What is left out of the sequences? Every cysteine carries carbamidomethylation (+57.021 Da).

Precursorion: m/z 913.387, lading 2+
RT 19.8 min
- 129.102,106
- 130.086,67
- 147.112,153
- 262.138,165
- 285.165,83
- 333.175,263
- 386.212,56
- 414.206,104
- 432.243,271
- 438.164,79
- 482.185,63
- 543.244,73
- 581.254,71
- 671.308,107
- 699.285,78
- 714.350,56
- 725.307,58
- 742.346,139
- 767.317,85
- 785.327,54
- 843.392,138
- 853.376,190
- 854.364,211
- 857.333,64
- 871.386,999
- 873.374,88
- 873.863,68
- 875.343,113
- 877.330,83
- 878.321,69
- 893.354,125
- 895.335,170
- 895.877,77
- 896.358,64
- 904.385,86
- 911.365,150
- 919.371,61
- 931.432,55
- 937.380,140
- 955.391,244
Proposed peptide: QREEQAEPDGTEVADK + an aluminium ion in place of three protons (+23.958 Da) (site open) - 90%
Measured neutral mass: 1824.759 Da
Labelled peaks: 147.112 y1 +K, 262.138 y2 +D, 333.175 y3 +A, 432.243 y4 +V, 955.391 y9, 285.165 b2 +QR, 414.206 b3 +E, 543.244 b4 +E, 671.308 b5 +Q, 742.346 b6 +A, 871.386 b7 +E, 129.102 y1-H2O, 130.086 y1-NH3, 937.380 y9-H2O, 853.376 b7-H2O, 854.364 b7-NH3, 386.212 a3, 714.350 a6, 843.392 a7, 904.385 precursor-H2O++

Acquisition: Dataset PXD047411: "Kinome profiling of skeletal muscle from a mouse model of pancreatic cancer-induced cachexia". Organism: Mus musculus. Experimental condition: strain: C57BL/6J; material: quadriceps muscle; extract: multiplexed kinase inhibitor bead enrichment. Enzyme used for proteolysis: trypsin. Fragmentation: HCD; instrument: Q Exactive HF.